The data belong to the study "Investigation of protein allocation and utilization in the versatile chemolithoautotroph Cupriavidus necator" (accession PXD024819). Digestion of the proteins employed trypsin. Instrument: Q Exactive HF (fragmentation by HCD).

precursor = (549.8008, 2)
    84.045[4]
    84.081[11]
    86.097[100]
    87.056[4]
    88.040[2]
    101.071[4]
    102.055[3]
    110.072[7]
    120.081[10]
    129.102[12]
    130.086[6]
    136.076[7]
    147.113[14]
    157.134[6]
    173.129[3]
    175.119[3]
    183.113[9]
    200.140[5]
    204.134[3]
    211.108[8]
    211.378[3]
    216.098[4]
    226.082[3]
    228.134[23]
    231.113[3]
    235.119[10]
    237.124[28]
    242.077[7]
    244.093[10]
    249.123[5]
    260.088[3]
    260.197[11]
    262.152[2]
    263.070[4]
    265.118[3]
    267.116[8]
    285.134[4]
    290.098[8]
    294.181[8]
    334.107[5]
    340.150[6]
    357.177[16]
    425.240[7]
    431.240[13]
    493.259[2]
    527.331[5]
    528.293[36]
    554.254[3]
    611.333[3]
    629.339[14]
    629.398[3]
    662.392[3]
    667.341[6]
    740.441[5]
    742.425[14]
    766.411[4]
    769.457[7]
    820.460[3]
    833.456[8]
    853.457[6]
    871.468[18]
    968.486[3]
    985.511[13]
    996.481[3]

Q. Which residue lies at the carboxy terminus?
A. K (lysine).

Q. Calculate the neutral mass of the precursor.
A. 1097.587 Da; that is (m/z − 1.00728) times 2.

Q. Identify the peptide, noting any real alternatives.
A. {"INELTPHFK": 0.99}

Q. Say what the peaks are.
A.
84.045 → Imm-E-H2O
84.081 → Imm-K-NH3
86.097 → Imm-L/I
87.056 → Imm-N
102.055 → Imm-E
110.072 → Imm-H
120.081 → Imm-F
129.102 → y1-H2O
130.086 → y1-NH3
147.113 → y1
200.140 → a2
211.108 → b2-NH3
216.098 → int(NE-CO)
226.082 → int(NE-H2O)
228.134 → b2
235.119 → int(PH)
244.093 → int(NE)
285.134 → int(HF)
294.181 → y2
340.150 → b3-NH3
357.177 → b3
431.240 → y3
493.259 → y8^2+
528.293 → y4
611.333 → y5-H2O
629.339 → y5
742.425 → y6
853.457 → y7-H2O
871.468 → y7
968.486 → y8-NH3
985.511 → y8

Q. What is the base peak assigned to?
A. The peak at m/z 86.097 is the ion Imm-L/I, which here means the immonium ion of leucine or isoleucine.

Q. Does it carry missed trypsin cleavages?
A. Missed cleavages: none.

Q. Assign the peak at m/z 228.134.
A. mz=228.134; ion=b2; description=the first 2 residues (IN), charge 1+

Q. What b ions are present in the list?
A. b2 and b3.